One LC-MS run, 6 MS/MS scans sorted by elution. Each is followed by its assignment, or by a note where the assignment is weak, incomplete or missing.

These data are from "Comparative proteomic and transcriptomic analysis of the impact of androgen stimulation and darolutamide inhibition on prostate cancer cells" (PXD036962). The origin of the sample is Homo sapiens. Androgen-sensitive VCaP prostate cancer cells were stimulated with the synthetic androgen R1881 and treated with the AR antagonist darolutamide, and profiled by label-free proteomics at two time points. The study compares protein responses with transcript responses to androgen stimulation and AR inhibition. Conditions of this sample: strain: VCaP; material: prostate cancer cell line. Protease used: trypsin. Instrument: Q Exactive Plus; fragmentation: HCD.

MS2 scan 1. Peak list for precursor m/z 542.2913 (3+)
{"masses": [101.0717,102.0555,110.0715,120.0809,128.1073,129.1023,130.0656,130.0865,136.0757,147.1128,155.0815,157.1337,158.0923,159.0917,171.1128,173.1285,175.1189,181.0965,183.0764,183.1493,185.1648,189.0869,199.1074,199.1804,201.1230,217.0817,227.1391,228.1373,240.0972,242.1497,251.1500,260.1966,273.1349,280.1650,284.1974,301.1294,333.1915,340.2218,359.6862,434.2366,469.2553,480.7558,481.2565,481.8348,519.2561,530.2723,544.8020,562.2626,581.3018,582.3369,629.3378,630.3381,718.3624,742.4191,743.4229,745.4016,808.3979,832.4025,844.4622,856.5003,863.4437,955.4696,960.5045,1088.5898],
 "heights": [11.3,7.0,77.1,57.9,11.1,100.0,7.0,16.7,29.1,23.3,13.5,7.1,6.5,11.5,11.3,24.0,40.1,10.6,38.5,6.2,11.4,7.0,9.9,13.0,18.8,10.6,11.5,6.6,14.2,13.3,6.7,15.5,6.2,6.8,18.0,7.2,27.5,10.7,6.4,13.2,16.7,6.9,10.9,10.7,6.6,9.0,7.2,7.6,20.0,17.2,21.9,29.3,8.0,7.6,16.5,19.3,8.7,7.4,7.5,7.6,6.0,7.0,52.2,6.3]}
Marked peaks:
  175.1189 y1
  469.2553 y3
  582.3369 y4
  863.4437 y7
  960.5045 y8
  480.7558 y8^2
  1088.5898 y9
  544.8020 y9^2
  183.0764 b2
  240.0972 b3
  158.0923 y1-NH3
  519.2561 b6-H2O
  155.0815 a2
  110.0715 imm(H)
  120.0809 imm(F)
Best match: (fo)-GPGPTVKPSGHLFFR (prob. 70%) / another sequence or form (prob. 30%)

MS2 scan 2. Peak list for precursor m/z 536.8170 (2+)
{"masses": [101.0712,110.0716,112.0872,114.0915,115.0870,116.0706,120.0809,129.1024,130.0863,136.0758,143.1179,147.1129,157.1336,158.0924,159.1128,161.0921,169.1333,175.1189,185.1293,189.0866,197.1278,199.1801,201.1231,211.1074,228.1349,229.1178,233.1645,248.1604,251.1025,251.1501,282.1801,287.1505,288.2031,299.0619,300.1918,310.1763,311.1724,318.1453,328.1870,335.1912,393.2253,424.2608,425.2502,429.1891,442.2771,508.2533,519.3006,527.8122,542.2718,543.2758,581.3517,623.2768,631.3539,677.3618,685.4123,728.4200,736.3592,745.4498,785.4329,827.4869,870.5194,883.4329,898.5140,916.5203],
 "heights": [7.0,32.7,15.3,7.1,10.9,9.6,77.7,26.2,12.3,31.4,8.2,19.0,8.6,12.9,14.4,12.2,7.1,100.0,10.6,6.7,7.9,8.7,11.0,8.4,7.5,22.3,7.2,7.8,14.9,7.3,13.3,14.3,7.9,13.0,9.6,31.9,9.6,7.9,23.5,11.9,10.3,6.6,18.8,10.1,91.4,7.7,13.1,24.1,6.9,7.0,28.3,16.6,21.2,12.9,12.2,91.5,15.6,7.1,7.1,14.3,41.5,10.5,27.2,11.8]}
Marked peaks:
  175.1189 y1
  288.2031 y2
  442.2771 y4
  745.4498 y6
  229.1178 b2
  328.1870 b3
  631.3539 b5
  728.4200 b6
  785.4329 b7
  393.2253 b7^2
  898.5140 b8
  158.0924 y1-NH3
  425.2502 y4-NH3
  581.3517 y5-NH3
  827.4869 y7-NH3
  211.1074 b2-H2O
  310.1763 b3-H2O
  114.0915 a1
  201.1231 a2
  300.1918 a3
  870.5194 a8
  527.8122 p-H2O^2
  112.0872 imm(R-NH3)
  120.0809 imm(F)
Best match: (fo)-ISVFRPGLR (prob. 90%)

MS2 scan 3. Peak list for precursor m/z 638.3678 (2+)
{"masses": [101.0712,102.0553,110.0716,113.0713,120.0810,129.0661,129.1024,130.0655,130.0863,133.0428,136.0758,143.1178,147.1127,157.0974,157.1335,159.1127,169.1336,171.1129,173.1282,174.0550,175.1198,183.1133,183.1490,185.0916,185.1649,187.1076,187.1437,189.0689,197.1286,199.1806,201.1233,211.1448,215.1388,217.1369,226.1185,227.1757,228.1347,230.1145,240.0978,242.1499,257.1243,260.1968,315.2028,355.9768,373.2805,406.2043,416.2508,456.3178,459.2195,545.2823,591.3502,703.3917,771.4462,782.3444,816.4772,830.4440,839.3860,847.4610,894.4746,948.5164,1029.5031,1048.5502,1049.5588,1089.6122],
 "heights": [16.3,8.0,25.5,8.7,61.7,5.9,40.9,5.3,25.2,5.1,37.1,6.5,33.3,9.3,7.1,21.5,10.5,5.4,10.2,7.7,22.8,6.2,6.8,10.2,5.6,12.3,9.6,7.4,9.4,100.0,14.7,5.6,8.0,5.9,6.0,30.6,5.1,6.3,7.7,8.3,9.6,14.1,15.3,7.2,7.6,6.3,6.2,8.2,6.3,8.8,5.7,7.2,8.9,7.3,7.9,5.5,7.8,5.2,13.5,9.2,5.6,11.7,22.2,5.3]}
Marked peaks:
  147.1127 y1
  260.1968 y2
  373.2805 y3
  591.3502 y4
  847.4610 y6
  948.5164 y7
  1049.5588 y8
  227.1757 b2
  129.1024 y1-H2O
  130.0863 y1-NH3
  830.4440 y6-NH3
  199.1806 a2
  459.2195 internal TTQQ
  101.0712 imm(Q)
Best match: LITTQQW(diox)LIK (prob. 90%)

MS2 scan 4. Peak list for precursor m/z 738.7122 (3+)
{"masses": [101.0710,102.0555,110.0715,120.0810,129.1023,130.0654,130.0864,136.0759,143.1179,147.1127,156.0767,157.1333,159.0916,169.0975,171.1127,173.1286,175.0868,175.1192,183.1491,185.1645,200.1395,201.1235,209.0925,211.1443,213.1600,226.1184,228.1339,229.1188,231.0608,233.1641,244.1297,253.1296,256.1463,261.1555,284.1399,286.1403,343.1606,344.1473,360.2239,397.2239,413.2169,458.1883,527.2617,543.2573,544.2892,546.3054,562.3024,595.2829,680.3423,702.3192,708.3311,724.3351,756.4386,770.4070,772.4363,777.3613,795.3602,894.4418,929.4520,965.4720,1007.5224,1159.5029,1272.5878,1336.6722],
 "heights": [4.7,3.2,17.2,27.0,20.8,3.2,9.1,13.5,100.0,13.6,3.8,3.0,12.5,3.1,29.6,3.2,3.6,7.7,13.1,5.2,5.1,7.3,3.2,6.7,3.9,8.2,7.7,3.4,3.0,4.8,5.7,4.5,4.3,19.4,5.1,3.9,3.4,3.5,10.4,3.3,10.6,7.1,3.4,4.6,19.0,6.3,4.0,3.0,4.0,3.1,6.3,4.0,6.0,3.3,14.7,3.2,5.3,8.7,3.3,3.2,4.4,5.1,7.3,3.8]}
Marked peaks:
  147.1127 y1
  261.1555 y2
  360.2239 y3
  562.3024 y4
  772.4363 y6
  1336.6722 y11
  171.1127 b2
  286.1403 b3
  965.4720 b9
  129.1023 y1-H2O
  130.0864 y1-NH3
  244.1297 y2-NH3
  544.2892 y4-H2O
  143.1179 a2
  183.1491 internal LP-CO
  200.1395 internal LN-CO
  201.1235 internal DL-CO
  211.1443 internal LP
  228.1339 internal LN
  229.1188 internal DL
  231.0608 internal DD
  343.1606 internal DLN
  344.1473 internal DDL
  413.2169 internal PIW(ox)
  458.1883 internal DDLN
  110.0715 imm(H)
  136.0759 imm(Y)
  159.0916 imm(W)
Best match: AVDDLNLHSYSNLPIW(ox)VNK (prob. 70%) / another sequence or form (prob. 30%)

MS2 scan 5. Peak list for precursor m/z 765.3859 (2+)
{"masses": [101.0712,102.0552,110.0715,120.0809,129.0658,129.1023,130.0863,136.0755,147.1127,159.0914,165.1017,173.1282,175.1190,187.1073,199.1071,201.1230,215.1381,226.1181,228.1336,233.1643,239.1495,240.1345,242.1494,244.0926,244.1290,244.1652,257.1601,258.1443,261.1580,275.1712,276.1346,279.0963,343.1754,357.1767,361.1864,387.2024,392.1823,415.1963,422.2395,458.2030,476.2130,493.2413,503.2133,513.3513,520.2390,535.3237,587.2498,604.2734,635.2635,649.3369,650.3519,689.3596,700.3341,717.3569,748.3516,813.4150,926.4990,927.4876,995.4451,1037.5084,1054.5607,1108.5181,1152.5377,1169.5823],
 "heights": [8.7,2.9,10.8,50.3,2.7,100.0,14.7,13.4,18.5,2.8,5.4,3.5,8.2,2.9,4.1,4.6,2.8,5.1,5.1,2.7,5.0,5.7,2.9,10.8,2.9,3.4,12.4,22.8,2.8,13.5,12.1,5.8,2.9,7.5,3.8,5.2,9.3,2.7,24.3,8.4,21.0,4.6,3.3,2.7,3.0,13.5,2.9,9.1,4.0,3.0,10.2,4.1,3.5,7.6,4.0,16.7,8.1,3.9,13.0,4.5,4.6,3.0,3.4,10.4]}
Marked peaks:
  147.1127 y1
  275.1712 y2
  422.2395 y3
  535.3237 y4
  650.3519 y5
  813.4150 y6
  926.4990 y7
  1054.5607 y8
  1169.5823 y9
  649.3369 y10^2
  361.1864 b3
  476.2130 b4
  604.2734 b5
  717.3569 b6
  995.4451 b8
  129.1023 y1-H2O
  130.0863 y1-NH3
  257.1601 y2-H2O
  258.1443 y2-NH3
  343.1754 b3-H2O
  458.2030 b4-H2O
  587.2498 b5-NH3
  700.3341 b6-NH3
  689.3596 a6
  233.1643 internal IF-CO
  242.1494 internal QI
  244.0926 internal DQ
  244.1290 internal KD
  261.1580 internal IF
  276.1346 internal FQ
  279.0963 internal YD
  357.1767 internal DQI
  392.1823 internal IYD
  520.2390 internal DQIY
  101.0712 imm(Q)
  120.0809 imm(F)
  136.0755 imm(Y)
Best match: (fo)-GFKDQIYDIFQK (prob. 90%)

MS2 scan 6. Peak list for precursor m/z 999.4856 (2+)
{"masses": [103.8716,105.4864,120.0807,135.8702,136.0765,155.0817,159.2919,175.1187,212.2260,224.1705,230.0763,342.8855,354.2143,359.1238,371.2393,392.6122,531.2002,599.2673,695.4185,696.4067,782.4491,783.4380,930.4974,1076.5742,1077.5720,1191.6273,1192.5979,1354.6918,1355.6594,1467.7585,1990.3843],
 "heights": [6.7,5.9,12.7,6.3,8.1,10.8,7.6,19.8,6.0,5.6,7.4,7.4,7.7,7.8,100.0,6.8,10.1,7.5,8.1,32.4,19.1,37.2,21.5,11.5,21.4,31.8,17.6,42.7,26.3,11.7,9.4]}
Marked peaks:
  175.1187 y1
  371.2393 y3
  696.4067 y6
  783.4380 y7
  930.4974 y8
  1077.5720 y9
  1191.6273 y10
  1354.6918 y11
  1467.7585 y12
  531.2002 b5
  354.2143 y3-NH3
  155.0817 b2-H2O
  230.0763 internal ND
  120.0807 imm(F)
  136.0765 imm(Y)
Best match: ATENDIYNFFSPLN(deam)PVR (prob. 95%)